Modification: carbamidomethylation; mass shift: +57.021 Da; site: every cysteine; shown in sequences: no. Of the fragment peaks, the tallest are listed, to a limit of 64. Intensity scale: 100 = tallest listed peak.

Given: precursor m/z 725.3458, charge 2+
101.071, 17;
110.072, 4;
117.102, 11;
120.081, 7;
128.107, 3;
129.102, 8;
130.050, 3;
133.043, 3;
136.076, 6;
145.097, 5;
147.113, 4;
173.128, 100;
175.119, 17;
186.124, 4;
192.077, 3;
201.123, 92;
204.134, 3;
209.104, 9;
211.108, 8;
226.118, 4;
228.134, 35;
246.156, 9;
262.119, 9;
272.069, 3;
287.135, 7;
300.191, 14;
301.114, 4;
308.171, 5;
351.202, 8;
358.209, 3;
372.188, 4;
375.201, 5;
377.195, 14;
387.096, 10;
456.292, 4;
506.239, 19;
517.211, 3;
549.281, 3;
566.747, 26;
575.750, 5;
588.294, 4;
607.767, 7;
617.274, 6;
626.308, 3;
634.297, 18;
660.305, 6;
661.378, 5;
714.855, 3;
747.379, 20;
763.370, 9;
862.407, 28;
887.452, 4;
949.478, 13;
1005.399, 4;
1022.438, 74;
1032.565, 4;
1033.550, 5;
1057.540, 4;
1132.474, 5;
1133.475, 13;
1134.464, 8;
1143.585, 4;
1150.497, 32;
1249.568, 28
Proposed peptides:
1. TVVQCDLQEMAR (prob. 99%)
Modified residues: only the fixed ones
Calculated monoisotopic mass: 1448.6752 Da
Intensity explained: 71%
Taxon: Homo sapiens
Fragment ions:
101.071, 17 imm(Q);
110.072, 4 none;
117.102, 11 none;
120.081, 7 none;
128.107, 3 none;
129.102, 8 none;
130.050, 3 none;
133.043, 3 imm(C(cam));
136.076, 6 none;
145.097, 5 none;
147.113, 4 none;
173.128, 100 a2;
175.119, 17 y1;
186.124, 4 none;
192.077, 3 none;
201.123, 92 b2;
204.134, 3 none;
209.104, 9 none;
211.108, 8 none;
226.118, 4 none;
228.134, 35 int VQ;
246.156, 9 y2;
262.119, 9 none;
272.069, 3 none;
287.135, 7 none;
300.191, 14 b3;
301.114, 4 none;
308.171, 5 none;
351.202, 8 none;
358.209, 3 none;
372.188, 4 none;
375.201, 5 none;
377.195, 14 y3;
387.096, 10 none;
456.292, 4 none;
506.239, 19 y4;
517.211, 3 int QCDL;
549.281, 3 none;
566.747, 26 y9-H2O++;
575.750, 5 y9++;
588.294, 4 none;
607.767, 7 none;
617.274, 6 y5-NH3;
626.308, 3 none;
634.297, 18 y5;
660.305, 6 none;
661.378, 5 none;
714.855, 3 none;
747.379, 20 y6;
763.370, 9 none;
862.407, 28 y7;
887.452, 4 none;
949.478, 13 none;
1005.399, 4 none;
1022.438, 74 y8;
1032.565, 4 none;
1033.550, 5 none;
1057.540, 4 none;
1132.474, 5 none;
1133.475, 13 y9-NH3;
1134.464, 8 none;
1143.585, 4 none;
1150.497, 32 y9;
1249.568, 28 y10

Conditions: The sample is from Homo sapiens. Experimental condition: material: peripheral blood mononuclear cell nuclear extract; treatment: none (nuclear proteome); extract: nuclear extract, FASP digest; method: label-free, SAX fractionation; fraction: SAX pH 11. Fragmentation was carried out by HCD.